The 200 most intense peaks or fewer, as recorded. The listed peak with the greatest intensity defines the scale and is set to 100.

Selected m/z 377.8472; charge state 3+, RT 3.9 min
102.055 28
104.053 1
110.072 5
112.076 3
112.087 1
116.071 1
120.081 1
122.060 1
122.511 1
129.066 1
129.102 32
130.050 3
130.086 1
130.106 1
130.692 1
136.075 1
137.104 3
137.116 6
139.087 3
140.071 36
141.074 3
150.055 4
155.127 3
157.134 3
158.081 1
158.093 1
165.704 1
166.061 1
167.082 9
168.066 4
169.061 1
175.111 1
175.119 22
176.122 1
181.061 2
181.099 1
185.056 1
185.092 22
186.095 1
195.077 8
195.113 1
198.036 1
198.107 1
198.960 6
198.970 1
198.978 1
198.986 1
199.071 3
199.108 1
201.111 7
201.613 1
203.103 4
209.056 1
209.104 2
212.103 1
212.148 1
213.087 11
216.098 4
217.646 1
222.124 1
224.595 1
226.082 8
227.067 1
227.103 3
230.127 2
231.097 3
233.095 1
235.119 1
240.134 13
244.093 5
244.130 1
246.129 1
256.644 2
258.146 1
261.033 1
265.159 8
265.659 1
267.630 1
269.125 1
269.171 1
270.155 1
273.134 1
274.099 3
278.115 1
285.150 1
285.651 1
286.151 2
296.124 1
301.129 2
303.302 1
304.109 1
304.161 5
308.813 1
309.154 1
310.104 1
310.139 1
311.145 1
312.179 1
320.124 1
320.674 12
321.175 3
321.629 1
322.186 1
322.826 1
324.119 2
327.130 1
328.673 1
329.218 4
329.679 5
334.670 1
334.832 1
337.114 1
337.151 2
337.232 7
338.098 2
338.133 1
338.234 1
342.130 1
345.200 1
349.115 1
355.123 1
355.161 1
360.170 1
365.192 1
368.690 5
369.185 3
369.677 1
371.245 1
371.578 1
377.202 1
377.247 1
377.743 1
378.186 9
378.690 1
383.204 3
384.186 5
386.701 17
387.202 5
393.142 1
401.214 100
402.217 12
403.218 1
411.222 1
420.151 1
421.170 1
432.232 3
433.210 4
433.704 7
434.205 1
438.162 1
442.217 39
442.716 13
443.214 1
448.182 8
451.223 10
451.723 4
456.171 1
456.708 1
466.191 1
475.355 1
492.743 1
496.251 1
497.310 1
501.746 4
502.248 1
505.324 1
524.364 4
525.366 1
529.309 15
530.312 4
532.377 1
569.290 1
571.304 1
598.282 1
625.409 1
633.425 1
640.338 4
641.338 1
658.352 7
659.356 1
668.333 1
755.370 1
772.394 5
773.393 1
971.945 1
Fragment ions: y3 401.214 | y7-H2O 2+ 442.217 | a1 102.055 | y1 175.119 | y6 2+ 386.701 | y4 529.309 | y7-H2O 2+ M+1 442.716 | internal-EK-H2O 240.134 | y3 M+1 402.217 | y5-H2O 2+ 320.674 | b2-H2O 213.087 | y7 2+ 451.223 | y4 2+ 265.159 | internal-EN-H2O 226.082 | y3 2+ 201.111 | y5 658.352 | y6 772.394 | y2 304.161 | y5 2+ 329.679 | internal-EN 244.093 | y6 2+ M+1 387.202 | y3-NH3 384.186 | a2 203.103 | y7 2+ M+1 451.723 | internal-EN-CO 216.098 | y8 2+ 501.746 | y4 M+1 530.312 | y5-H2O 640.338 | y3-H2O 383.204 | b2 231.097 | y5-H2O 2+ M+1 321.175 | internal-PE 227.103 | y2-H2O 286.151 | y4-NH3 2+ 256.644 | y4 2+ M+1 265.659 | y8 3+ 334.832 | y1-NH3 158.093 | y6 M+1 773.393 | y7-H2O 2+ M+2 443.214 | y3 2+ M+1 201.613 | R-NH3 immonium 112.087 | y5-H2O M+1 641.338 | internal-PE-CO 199.108 | y5 M+1 659.356 | y6-NH3 755.370 | y3 M+2 403.218 | y1 M+1 176.122 | y8 2+ M+1 502.248 | y8-H2O 2+ 492.743 | b3-H2O 342.130 | b4-H2O 456.171 | internal-EK 258.146
Interpretation: ETENEKPER (very strong, 99%)
Chemical formula: C45H74N14O20 | Monoisotopic mass: 1130.5204 Da | Mass error: -0.5 ppm | Bond coverage: 8 of 8 | From protein: Midasin (MDN1, Q9NU22) | Location: 5248-5256 | Species: Homo sapiens

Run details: Derived from Homo sapiens. Recorded for this sample: strain: HEK293; material: cells; extract: total proteome; method: SILAC labelling; fraction: 04. The protein sample was treated with trypsin for digestion. Fragmentation mode: HCD.